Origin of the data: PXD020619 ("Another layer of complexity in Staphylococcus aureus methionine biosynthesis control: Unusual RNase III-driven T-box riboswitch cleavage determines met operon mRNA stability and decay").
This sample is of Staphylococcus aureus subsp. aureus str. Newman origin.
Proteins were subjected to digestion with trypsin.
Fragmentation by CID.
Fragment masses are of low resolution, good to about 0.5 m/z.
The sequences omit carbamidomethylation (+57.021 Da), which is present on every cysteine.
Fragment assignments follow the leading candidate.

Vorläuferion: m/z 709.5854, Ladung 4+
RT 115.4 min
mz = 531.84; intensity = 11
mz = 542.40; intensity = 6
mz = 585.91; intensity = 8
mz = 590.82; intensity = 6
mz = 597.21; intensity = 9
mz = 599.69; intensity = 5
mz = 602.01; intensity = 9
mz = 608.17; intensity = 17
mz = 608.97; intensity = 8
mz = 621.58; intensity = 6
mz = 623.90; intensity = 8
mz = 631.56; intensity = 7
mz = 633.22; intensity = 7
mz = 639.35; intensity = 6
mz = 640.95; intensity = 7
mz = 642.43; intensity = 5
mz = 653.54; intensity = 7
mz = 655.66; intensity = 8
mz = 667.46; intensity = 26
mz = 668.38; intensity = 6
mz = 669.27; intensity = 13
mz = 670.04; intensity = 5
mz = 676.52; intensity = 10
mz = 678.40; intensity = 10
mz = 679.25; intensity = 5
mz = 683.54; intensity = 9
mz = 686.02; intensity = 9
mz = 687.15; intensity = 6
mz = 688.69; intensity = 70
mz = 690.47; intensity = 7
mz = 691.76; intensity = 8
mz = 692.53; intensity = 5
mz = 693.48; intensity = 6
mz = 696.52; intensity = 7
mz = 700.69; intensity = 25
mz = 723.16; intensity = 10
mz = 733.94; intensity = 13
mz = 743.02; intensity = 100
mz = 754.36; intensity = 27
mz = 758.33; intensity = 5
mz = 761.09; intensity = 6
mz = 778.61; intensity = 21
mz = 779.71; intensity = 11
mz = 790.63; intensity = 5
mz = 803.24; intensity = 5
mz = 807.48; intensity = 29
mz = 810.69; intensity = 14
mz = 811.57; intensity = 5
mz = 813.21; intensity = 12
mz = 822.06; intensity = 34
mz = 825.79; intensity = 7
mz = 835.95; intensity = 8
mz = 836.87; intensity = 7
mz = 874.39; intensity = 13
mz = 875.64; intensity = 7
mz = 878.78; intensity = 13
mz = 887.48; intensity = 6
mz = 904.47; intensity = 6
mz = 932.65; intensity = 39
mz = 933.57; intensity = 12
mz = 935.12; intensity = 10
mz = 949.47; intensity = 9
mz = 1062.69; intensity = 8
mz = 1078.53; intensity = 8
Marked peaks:
- 531.84: b9^2
- 597.21: b10^2
- 669.27: b6-18
- 676.52: b12^2
- 686.02: y12^2
- 743.02: y14^2
- 778.61: y15^2
- 822.06: y16^2
- 949.47: b8
Putative peptide: ASEHFDYVLMSAGGGTSEHFAPLFEK(+8)
P(correct): 0.85
Other candidates: none found
Modified residues: a heavy SILAC label on K26 | Chemical formula: C122[13C]6H183N29[15N]2O40S | Mass error: +0.8 ppm | Share of listed intensity explained: 26% | Backbone bonds with an ion: 6 of 25 | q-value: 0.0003 | Protein: Aspartate-semialdehyde dehydrogenase (asd, A0A0H3KGC8) | Residues: 61-86 | Organism: Staphylococcus aureus | Precursor neutral mass: 2834.312 Da | Residues whose order the peaks leave open: A1-V8, G15-K26